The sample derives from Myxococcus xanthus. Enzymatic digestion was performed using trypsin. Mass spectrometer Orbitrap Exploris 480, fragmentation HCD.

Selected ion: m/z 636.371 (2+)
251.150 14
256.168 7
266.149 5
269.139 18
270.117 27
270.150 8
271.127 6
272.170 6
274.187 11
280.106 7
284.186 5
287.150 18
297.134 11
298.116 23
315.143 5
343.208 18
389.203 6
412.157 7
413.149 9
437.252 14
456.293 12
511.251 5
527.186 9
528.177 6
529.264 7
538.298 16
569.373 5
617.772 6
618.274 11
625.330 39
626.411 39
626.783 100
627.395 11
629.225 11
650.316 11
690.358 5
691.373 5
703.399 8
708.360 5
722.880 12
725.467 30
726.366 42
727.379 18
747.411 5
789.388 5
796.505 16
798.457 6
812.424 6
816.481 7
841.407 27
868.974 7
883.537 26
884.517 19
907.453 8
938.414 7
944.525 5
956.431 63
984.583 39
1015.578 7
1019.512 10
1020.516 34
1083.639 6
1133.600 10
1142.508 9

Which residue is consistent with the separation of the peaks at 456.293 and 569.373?
Gap 113.080: leucine or isoleucine (L/I), residue mass 113.084.

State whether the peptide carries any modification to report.
Nope.

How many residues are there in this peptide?
The peptide has 13 residues.

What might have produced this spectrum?
TSVTSAVGLLPAR
P(correct): 0.99
Alternatives: none close

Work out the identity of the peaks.
y3 = 343.208, b4 = 389.203, y4 = 456.293, b6-H2O = 529.264, y5 = 569.373, y7 = 725.467, y8 = 796.505, y9 = 883.537, y10 = 984.583

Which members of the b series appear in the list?
b4.

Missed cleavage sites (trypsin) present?
No missed cleavages.